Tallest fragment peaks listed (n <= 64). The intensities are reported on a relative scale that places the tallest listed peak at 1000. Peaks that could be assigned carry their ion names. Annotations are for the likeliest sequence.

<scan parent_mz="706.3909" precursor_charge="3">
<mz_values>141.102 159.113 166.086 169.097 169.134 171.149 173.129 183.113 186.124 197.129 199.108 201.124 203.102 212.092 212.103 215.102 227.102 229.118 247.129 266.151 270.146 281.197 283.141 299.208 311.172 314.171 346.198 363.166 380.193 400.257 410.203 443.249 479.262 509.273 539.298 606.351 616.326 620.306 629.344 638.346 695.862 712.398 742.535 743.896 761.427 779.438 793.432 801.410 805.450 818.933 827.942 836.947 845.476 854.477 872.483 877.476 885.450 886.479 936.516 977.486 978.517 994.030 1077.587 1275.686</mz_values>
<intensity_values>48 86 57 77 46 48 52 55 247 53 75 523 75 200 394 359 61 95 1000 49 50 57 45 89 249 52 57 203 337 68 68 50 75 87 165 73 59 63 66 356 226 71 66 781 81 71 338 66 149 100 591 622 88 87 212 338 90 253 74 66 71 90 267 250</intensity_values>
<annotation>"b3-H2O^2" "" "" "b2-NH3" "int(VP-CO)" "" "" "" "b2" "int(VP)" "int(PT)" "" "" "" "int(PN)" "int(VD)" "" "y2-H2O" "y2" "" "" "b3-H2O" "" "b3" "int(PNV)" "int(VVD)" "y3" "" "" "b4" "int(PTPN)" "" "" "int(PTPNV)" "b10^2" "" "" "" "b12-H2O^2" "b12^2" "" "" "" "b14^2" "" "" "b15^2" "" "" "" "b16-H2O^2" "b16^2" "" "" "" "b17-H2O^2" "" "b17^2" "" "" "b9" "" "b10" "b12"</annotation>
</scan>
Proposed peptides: {"GKLTGM(+15.99)AFRVPTPNVSVVDL": 0.90}
PTMs: oxidation on M6; Calculated monoisotopic mass: 2116.1351 Da; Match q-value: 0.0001; Observed mass: 2116.151 Da; Stretches of unproven order: G1-K2, G5-R9, P11-T12, P13-N14, D19-L20

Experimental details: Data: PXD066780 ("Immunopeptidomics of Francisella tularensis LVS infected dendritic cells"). Digestion: none; peptides measured without protease treatment. MS used: Q Exactive.